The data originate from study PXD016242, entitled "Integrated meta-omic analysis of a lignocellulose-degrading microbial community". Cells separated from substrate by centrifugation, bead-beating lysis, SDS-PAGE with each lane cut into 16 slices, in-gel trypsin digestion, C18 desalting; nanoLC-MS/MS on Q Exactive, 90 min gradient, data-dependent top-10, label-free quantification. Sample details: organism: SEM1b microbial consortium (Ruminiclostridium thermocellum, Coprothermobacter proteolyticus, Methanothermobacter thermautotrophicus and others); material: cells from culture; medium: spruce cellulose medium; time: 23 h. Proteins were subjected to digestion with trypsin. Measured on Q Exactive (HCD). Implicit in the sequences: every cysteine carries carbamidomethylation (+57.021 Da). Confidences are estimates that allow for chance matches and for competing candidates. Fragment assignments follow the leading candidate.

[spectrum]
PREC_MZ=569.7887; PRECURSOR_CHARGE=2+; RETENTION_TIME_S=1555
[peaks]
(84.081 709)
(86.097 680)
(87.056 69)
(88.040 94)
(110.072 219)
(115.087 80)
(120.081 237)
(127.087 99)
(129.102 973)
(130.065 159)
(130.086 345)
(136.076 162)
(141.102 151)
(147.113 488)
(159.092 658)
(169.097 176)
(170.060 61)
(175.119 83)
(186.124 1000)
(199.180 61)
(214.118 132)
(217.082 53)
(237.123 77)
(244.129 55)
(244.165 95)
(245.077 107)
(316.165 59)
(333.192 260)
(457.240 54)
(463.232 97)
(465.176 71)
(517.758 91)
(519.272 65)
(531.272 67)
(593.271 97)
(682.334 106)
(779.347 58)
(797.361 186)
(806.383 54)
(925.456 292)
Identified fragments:
147.113 → y1 +K
333.192 → y2 +W
519.272 → y3 +W
682.334 → y4 +Y
797.361 → y5 +D
925.456 → y6 +K
463.232 → y6++
214.118 → b2 +NV
457.240 → b4 +KD
806.383 → b6 +YW
129.102 → y1-H2O
130.086 → y1-NH3
316.165 → y2-NH3
779.347 → y5-H2O
87.056 → a1
186.124 → a2
244.129 → internal-KD
465.176 → internal-DYW
593.271 → internal-KDYW
84.081 → imm K-NH3
88.040 → imm D
136.076 → imm Y
159.092 → imm W
Top candidate: NVKDYWWK - firm, 99%
Formula: C56H75N13O13 | Monoisotopic mass: 1137.5607 Da | Precursor mass error: +1.9 ppm | Intensity explained: 71% | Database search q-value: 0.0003 | Protein match: Glycine--tRNA ligase (glyQS, F4LW59) | Observed mass: 1137.563 Da | Order taken from the database: N1-V2